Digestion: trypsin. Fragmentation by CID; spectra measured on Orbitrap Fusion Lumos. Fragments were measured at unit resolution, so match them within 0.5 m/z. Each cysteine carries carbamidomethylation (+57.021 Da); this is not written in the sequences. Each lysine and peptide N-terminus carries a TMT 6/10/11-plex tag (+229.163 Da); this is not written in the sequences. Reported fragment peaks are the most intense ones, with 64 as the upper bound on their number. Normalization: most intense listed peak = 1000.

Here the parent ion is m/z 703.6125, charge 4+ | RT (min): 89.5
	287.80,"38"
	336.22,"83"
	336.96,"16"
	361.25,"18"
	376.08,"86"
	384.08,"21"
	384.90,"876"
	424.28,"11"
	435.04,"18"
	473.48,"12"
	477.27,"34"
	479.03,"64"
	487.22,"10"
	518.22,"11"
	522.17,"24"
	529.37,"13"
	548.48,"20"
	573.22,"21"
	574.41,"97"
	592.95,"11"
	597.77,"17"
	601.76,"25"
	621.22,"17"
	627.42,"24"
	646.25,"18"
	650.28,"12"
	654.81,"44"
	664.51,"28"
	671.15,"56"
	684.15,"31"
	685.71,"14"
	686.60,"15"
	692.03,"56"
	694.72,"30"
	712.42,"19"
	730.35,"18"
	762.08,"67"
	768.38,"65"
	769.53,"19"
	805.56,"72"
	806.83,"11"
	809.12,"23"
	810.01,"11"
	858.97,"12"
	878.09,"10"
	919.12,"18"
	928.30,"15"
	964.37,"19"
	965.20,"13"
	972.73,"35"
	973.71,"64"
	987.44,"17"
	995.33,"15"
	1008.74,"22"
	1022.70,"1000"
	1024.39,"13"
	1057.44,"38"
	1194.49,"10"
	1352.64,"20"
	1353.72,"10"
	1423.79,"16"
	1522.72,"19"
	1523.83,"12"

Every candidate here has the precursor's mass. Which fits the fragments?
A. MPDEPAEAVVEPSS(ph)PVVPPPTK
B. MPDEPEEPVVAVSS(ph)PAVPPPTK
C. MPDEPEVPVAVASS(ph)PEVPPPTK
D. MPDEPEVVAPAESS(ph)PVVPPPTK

The peptide is MPDEPEEPVVAVSS(ph)PAVPPPTK (B). Matched b and y ions stand at 10 for A, 20 for B, 11 for C and 11 for D.

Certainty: probable, 95%
Annotated peaks:
ion	m/z
y3^2	287.80
y4^2	336.22
y1	376.08
y5^2	384.90
y2	477.27
b3	573.22
y3	574.41
y9^2	601.76
b9^2	627.42
b4-H2O	684.15
y11^2	694.72
b12^2	762.08
y5	768.38
y5 13C	769.53
b13^2	805.56
b17-H3PO4^2	973.71
b17^2	1022.70
b7	1057.44
b10	1352.64
b10 13C	1353.72